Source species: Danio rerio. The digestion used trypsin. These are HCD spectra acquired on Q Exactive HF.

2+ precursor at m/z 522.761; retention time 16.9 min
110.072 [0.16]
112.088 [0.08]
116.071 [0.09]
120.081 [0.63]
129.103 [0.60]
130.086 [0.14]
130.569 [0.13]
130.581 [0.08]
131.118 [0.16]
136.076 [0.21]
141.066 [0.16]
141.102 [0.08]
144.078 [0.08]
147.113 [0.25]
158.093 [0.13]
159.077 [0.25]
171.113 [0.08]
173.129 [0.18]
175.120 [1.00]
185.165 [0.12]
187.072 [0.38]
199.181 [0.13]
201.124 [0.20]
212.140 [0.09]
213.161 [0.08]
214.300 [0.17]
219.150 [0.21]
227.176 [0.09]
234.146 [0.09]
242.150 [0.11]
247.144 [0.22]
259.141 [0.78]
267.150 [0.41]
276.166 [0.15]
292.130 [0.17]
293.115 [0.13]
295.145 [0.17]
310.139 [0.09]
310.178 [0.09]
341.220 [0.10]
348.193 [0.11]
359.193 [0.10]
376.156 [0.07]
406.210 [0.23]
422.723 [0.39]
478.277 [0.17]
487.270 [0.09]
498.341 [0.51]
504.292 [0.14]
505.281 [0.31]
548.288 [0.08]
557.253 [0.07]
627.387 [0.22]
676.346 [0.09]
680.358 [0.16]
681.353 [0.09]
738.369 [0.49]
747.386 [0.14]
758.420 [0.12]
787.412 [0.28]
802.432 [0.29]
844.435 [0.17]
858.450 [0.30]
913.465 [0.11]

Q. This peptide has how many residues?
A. Residues: 9.

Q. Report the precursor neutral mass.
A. The expression (m/z − 1.00728) × 2 evaluates to 1043.507 Da.

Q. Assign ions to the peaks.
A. y1 +R = 175.120, y4 +PIL = 498.341, y5 +E = 627.387, y6 +C[Carbamidomethyl] = 787.412, y7 +A = 858.450, b2 +GE = 187.072, y1-NH3 = 158.093, a2 = 159.077, immonium R-NH3 = 112.088

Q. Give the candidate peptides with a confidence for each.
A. GEAC[Carbamidomethyl]EPILR
Certainty: almost certain, 99%
Runners-up: none

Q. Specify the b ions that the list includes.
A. b2.

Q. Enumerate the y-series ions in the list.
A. y1, y4, y5, y6 and y7.